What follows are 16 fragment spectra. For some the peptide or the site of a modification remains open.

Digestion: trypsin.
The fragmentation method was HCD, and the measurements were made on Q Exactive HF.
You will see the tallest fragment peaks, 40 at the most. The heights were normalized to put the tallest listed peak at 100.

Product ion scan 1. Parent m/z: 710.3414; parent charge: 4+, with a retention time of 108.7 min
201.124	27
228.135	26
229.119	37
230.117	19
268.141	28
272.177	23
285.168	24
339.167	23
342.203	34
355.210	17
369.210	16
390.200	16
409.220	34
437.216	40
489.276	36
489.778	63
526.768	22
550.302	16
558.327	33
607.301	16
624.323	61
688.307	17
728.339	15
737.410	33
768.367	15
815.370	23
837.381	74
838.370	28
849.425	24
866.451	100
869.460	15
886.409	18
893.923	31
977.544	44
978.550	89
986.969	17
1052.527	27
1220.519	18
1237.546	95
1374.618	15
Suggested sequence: not identified

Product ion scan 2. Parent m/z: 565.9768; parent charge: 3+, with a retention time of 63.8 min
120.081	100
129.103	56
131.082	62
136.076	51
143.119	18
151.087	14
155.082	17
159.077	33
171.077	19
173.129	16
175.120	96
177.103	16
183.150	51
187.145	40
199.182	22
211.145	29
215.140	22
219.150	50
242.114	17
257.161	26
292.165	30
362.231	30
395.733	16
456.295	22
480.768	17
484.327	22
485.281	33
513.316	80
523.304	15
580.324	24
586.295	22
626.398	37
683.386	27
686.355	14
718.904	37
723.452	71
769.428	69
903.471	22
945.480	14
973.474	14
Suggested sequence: SATAGRPSGSTPLGPLAR [probable]
Fragment assignments: 131.082 [a2] | 155.082 [int GP] | 159.077 [b2] | 175.120 [y1] | 183.150 [int PL-28] | 211.145 [int PL] | 242.114 [b3-18] | 257.161 [y5^2+] | 362.231 [y7^2+] | 456.295 [y4] | 513.316 [y5] | 626.398 [y6] | 683.386 [y14^2+] | 718.904 [y15^2+] | 723.452 [y7] | 769.428 [y16^2+] | 945.480 [a11] | 973.474 [b11]

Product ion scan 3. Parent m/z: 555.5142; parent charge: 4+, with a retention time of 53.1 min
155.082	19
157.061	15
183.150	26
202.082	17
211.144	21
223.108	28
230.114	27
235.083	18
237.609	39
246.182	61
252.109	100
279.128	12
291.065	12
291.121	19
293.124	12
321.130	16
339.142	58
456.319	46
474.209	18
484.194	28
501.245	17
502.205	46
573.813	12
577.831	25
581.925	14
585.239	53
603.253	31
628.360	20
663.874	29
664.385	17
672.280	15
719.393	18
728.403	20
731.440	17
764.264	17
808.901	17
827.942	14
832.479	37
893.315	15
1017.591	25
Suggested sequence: HNSYTC(+57.02)EATHK(+58.01)TSTSPIVK [unlikely]
Fragment assignments: 183.150 [int PI-28] | 202.082 [int NS] | 211.144 [int PI] | 235.083 [b2-17] | 246.182 [y2] | 252.109 [b2] | 293.124 [b5-18^2+] | 321.130 [b3-18] | 339.142 [b3] | 456.319 [y4] | 474.209 [a4] | 484.194 [b4-18] | 502.205 [b4] | 585.239 [b5-18] | 603.253 [b5] | 808.901 [y14^2+] | 832.479 [y8]

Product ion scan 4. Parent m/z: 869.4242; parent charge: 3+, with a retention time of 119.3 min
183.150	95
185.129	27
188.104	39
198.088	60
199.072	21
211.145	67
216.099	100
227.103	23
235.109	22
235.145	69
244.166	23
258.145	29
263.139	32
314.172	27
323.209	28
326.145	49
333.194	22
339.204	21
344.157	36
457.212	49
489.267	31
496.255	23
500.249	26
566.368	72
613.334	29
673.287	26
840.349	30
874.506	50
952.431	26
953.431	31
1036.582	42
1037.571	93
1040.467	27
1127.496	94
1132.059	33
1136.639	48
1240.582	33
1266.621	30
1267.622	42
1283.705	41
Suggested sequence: NTQPIMDTDGSYFVYSK(+58.01)LNVQK [unlikely]
Fragment assignments: 188.104 [a2] | 198.088 [b2-18] | 199.072 [b2-17] | 216.099 [b2] | 258.145 [y2-17] | 326.145 [b3-18] | 339.204 [int QPI] | 344.157 [b3] | 457.212 [int PIMD] | 673.287 [int PIMDTD] | 874.506 [y7] | 1037.571 [y8] | 1132.059 [y19^2+] | 1136.639 [y9] | 1283.705 [y10]

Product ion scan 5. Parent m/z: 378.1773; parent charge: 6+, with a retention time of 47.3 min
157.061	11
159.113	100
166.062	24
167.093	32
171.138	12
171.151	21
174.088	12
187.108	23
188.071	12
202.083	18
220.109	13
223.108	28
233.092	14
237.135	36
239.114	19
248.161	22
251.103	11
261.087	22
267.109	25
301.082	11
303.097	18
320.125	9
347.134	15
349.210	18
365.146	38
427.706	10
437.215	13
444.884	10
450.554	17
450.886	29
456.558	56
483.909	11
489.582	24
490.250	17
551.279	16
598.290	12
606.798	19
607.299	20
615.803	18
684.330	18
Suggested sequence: NSYSC(+57.02)SVVHEGLHNH(+57.02)HTTK [unlikely]; NSYSC(+57.02)SVVHEGLHNHH(+57.02)TTK [unlikely]; NSYSC(+57.02)SVVHEGLH(+57.02)NHHTTK [unlikely]
Too few site-determining ions to place the modification firmly.
Fragment assignments under the best match: 174.088 [a2] | 202.083 [b2] | 248.161 [y2] | 347.134 [b3-18] | 349.210 [y3] | 365.146 [b3] | 437.215 [int HEGL] | 456.558 [y11^3+] | 489.582 [y12^3+] | 551.279 [y9^2+] | 606.798 [y10-18^2+] | 607.299 [y10-17^2+] | 615.803 [y10^2+] | 684.330 [y11^2+]

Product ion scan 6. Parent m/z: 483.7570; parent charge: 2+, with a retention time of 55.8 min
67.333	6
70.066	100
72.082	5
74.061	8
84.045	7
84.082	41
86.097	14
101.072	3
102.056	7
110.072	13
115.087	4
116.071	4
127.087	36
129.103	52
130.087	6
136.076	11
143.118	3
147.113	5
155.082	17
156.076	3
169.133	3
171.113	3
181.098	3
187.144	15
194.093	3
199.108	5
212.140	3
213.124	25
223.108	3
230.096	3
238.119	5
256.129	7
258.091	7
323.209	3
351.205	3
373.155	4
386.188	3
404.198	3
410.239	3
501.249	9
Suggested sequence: GPTIKPC(+57.02)PP [probable]
Fragment assignments: 70.066 [imm(P)] | 74.061 [imm(T)] | 84.082 [imm(K-17)] | 86.097 [imm(L/I)] | 116.071 [y1] | 127.087 [a2] | 155.082 [b2] | 171.113 [int PT-28] | 181.098 [int PT-18] | 199.108 [int PT] | 213.124 [y2] | 230.096 [int PC(+57.02)-28] | 238.119 [b3-18] | 256.129 [b3] | 258.091 [int PC(+57.02)] | 351.205 [b4-18] | 373.155 [y3] | 386.188 [int KPC(+57.02)]

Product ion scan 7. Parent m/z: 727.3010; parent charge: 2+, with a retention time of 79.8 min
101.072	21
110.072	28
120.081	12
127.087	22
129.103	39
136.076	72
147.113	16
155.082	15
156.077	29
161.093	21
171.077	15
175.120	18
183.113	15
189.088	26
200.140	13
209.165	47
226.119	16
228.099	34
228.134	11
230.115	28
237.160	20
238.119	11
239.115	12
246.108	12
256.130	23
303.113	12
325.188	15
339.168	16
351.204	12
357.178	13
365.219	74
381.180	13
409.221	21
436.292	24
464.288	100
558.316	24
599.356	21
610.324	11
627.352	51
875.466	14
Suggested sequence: TSGYTFTEYTM(+15.99)H [possible]
Fragment assignments: 110.072 [imm(H)] | 120.081 [imm(F)] | 136.076 [imm(Y)] | 156.077 [y1] | 161.093 [a2] | 171.077 [b2-18] | 189.088 [b2] | 228.099 [b3-18] | 239.115 [y2-64] | 246.108 [b3] | 303.113 [y2]

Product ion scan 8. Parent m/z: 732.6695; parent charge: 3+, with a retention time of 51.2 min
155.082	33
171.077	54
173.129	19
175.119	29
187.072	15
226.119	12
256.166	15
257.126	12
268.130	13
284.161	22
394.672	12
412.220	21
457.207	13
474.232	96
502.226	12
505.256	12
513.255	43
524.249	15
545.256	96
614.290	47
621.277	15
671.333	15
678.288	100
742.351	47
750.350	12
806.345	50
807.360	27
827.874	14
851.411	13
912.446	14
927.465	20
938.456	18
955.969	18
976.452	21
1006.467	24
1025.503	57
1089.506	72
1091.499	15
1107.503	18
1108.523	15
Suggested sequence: GAAGPP(+15.99)GP(+15.99)P(+15.99)GAAGTP(+15.99)GLQGM(+15.99)P(+15.99)GER [possible]; GAAGP(+15.99)P(+15.99)GPP(+15.99)GAAGTP(+15.99)GLQGM(+15.99)P(+15.99)GER [unlikely]
Too few site-determining ions to place the modification firmly.
Fragment assignments under the best match: 155.082 [int GP] | 171.077 [int P(+15.99)G] | 175.119 [y1] | 187.072 [int GE] | 226.119 [int AGP] | 257.126 [b4] | 268.130 [int GPP(+15.99)] | 284.161 [int P(+15.99)GL] | 394.672 [y7-18^2+] | 412.220 [int P(+15.99)GLQ] | 457.207 [y4-17] | 474.232 [y4] | 513.255 [y10-64^2+] | 524.249 [b7] | 545.256 [y10^2+] | 614.290 [y6-64] | 621.277 [y5] | 678.288 [y6] | 742.351 [y7-64] | 750.350 [b9] | 806.345 [y7] | 807.360 [b10] | 827.874 [y17-18^2+] | 976.452 [y9] | 1006.467 [b13] | 1025.503 [y10-64] | 1089.506 [y10] | 1107.503 [b14]

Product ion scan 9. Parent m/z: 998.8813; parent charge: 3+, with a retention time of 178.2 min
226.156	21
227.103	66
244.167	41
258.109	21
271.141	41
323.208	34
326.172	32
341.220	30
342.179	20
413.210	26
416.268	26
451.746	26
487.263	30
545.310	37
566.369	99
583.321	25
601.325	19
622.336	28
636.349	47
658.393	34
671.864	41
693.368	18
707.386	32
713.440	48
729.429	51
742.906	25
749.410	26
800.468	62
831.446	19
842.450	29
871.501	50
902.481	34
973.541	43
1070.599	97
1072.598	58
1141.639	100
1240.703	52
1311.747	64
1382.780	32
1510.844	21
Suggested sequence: GHPVVAAQAAAVQAAAAQAAVAAQAAALEQLR [confident]
Fragment assignments: 258.109 [int EQ] | 271.141 [int AAQ] | 341.220 [int VVAA] | 342.179 [int AAQA] | 416.268 [y3] | 451.746 [b10^2+] | 487.263 [b11^2+] | 545.310 [y4] | 636.349 [b14^2+] | 658.393 [y5] | 671.864 [b15^2+] | 707.386 [b16^2+] | 729.429 [y6] | 742.906 [b17^2+] | 800.468 [y7] | 831.446 [b9] | 842.450 [b19^2+] | 871.501 [y8] | 902.481 [b10] | 1070.599 [y10] | 1072.598 [b12] | 1141.639 [y11] | 1240.703 [y12] | 1311.747 [y13] | 1382.780 [y14] | 1510.844 [y15]

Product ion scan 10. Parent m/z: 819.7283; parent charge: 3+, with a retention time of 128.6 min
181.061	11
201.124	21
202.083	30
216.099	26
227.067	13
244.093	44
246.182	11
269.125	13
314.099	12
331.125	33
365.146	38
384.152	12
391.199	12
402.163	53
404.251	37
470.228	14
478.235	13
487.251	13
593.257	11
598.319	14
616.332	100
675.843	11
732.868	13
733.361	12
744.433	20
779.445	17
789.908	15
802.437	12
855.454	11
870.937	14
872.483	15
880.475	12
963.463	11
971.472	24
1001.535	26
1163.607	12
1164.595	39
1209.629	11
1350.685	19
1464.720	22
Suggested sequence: ASQDISNYLNWYQ(+0.98)QKPDGTVK as its M+1 isotope [probable]
Fragment assignments: 201.124 [int IS] | 202.083 [int SN] | 216.099 [int SQ] | 244.093 [int QD] | 246.182 [y2] | 269.125 [b3-18] | 331.125 [int SQD] | 365.146 [int SNY] | 384.152 [b4-18] | 391.199 [int NYL] | 402.163 [b4] | 404.251 [y4] | 470.228 [int PDGTV] | 478.235 [int ISNY] | 598.319 [y6-18] | 616.332 [y6] | 675.843 [y11^2+] | 732.868 [y12^2+] | 744.433 [y7] | 855.454 [y8-17] | 870.937 [y14^2+] | 872.483 [y8] | 971.472 [y16^2+] | 1001.535 [y9] | 1164.595 [y10] | 1350.685 [y11] | 1464.720 [y12]

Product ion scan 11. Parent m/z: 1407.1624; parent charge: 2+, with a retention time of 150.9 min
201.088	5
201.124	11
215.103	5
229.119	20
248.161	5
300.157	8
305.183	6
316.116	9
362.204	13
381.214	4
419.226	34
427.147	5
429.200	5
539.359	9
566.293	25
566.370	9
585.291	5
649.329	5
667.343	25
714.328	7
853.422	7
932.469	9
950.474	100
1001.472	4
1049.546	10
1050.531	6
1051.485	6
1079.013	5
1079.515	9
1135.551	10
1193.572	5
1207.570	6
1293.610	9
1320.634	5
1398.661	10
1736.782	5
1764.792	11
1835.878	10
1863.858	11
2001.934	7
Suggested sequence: VEAEDLGIYFC(+57.02)SQ(+0.98)TTHVPPTFGGGTK as its M+1 isotope [likely]; VEAEDLGIYFC(+57.02)SQTTHVPPTFGGGTK as its M+2 isotope [unlikely]
A deamidated peptide is hard to tell from a heavier isotope of the unmodified one.
Fragment assignments under the best match: 201.124 [a2] | 229.119 [b2] | 248.161 [y2] | 300.157 [b3] | 305.183 [y3] | 316.116 [int AED] | 362.204 [y4] | 419.226 [y5] | 429.200 [b4] | 566.293 [y6] | 649.329 [y7-18] | 667.343 [y7] | 714.328 [b7]

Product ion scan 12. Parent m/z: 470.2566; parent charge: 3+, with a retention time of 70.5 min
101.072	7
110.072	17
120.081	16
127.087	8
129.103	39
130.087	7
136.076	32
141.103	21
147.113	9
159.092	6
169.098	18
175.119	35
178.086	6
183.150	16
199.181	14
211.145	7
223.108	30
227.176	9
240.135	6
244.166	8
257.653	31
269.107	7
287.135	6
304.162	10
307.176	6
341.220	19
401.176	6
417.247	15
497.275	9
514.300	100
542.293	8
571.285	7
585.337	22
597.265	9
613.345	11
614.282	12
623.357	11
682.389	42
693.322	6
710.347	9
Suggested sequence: (+43.01)-VNNKDLPAPIER [likely]; VNNK(+43.01)DLPAPIER [unlikely]
Too few site-determining ions to place the modification firmly.
Fragment assignments under the best match: 141.103 [int PA-28] | 169.098 [int PA] | 175.119 [y1] | 183.150 [int LP-28] | 211.145 [int LP] | 257.653 [y4^2+] | 287.135 [y2-17] | 304.162 [y2] | 417.247 [y3] | 497.275 [y4-17] | 514.300 [y4] | 585.337 [y5] | 597.265 [b5-17] | 682.389 [y6] | 710.347 [b6-17]

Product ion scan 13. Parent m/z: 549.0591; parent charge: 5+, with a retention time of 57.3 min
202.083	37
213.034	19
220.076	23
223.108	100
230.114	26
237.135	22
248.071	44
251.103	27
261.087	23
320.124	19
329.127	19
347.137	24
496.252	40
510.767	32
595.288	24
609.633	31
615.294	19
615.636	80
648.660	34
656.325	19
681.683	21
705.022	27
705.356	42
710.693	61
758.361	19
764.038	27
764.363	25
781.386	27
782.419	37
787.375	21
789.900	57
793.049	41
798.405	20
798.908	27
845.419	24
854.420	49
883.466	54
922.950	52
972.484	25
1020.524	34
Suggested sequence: NSYSC(+57.02)SVVHEGLHNHHTTK(+57.02)SFSR [likely]
Fragment assignments: 202.083 [b2] | 220.076 [int SC(+57.02)-28] | 223.108 [int SY-28] | 237.135 [int VH] | 248.071 [int SC(+57.02)] | 251.103 [int SY] | 347.137 [b3-18] | 496.252 [y4] | 510.767 [y8^2+] | 615.636 [y15^3+] | 648.660 [y16^3+] | 681.683 [y17^3+] | 710.693 [y18^3+] | 764.038 [y19^3+] | 781.386 [y13-17^2+] | 782.419 [y6] | 789.900 [y13^2+] | 793.049 [y20^3+] | 845.419 [y14-18^2+] | 854.420 [y14^2+] | 883.466 [y7] | 922.950 [y15^2+] | 972.484 [y16^2+] | 1020.524 [y8]

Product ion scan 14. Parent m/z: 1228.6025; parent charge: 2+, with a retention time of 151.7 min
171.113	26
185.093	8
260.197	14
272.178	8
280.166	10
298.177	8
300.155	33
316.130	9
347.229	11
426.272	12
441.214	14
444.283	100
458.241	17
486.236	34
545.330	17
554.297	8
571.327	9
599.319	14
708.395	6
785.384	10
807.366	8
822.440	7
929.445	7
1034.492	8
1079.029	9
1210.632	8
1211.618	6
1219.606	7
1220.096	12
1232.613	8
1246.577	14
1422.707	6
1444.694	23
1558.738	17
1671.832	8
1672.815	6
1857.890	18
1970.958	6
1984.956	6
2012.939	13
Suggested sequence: GLEWIGEINPDSSTINYTPSLK with a sodium ion in place of a proton (+21.982 Da) (unlocalised) [probable]
Fragment assignments: 171.113 [b2] | 185.093 [int PS] | 260.197 [y2] | 280.166 [int PSL-18] | 298.177 [int PSL] | 300.155 [b3] | 316.130 [int EW] | 347.229 [y3] | 426.272 [y4-18] | 444.283 [y4] | 458.241 [a4] | 486.236 [b4] | 545.330 [y5] | 571.327 [a5] | 599.319 [b5] | 708.395 [y6] | 785.384 [b7] | 822.440 [y7] | 929.445 [y17^2+] | 1079.029 [y19^2+] | 1210.632 [y11] | 1219.606 [precursor-18^2+] | 1220.096 [precursor-17^2+] | 1246.577 [b11] | 1444.694 [y13] | 1558.738 [y14] | 1671.832 [y15] | 1857.890 [y17] | 1970.958 [y18] | 2012.939 [b18]

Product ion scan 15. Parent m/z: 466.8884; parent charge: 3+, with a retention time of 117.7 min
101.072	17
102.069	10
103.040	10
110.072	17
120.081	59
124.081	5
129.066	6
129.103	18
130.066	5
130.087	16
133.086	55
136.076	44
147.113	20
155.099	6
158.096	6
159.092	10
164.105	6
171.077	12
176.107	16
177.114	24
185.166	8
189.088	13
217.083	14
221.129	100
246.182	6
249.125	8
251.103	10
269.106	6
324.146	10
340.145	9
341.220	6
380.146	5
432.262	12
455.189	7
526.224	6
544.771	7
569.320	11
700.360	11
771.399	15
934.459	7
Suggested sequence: TFTDYAMHWVK [confident]
Fragment assignments: 110.072 [imm(H)] | 120.081 [imm(F)] | 129.103 [y1-18] | 130.087 [y1-17] | 136.076 [imm(Y)] | 147.113 [y1] | 159.092 [imm(W)] | 189.088 [int TD-28] | 217.083 [int TD] | 221.129 [a2] | 246.182 [y2] | 249.125 [b2] | 269.106 [int MH] | 324.146 [int HW] | 340.145 [int AMH] | 380.146 [int TDY] | 432.262 [y3] | 455.189 [int MHW] | 526.224 [int AMHW] | 569.320 [y4] | 700.360 [y5] | 771.399 [y6] | 934.459 [y7]

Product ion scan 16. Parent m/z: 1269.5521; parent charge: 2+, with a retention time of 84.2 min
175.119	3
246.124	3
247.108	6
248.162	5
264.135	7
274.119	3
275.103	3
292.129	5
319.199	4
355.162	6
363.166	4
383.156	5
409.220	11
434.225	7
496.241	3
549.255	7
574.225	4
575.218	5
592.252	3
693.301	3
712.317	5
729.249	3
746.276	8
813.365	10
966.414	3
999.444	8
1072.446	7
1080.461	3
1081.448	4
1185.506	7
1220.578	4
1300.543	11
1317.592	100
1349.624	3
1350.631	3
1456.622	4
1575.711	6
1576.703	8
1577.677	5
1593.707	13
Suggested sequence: VFKQ(+0.98)YANDN(+0.98)GVDGEWTYDDATK [unlikely]; VFKQYAN(+0.98)DN(+0.98)GVDGEWTYDDATK [unlikely]; VFKQ(+0.98)YAN(+0.98)DNGVDGEWTYDDATK [unlikely]; VFKQYANDN(+0.98)GVDGEWTYDDATK as its M+1 isotope [unlikely]
Fragment assignments under the best match: 248.162 [y2] | 319.199 [y3] | 434.225 [y4] | 549.255 [y5] | 712.317 [y6] | 813.365 [y7] | 999.444 [y8] | 1185.506 [y10] | 1220.578 [b11-18] | 1300.543 [y11] | 1456.622 [y13]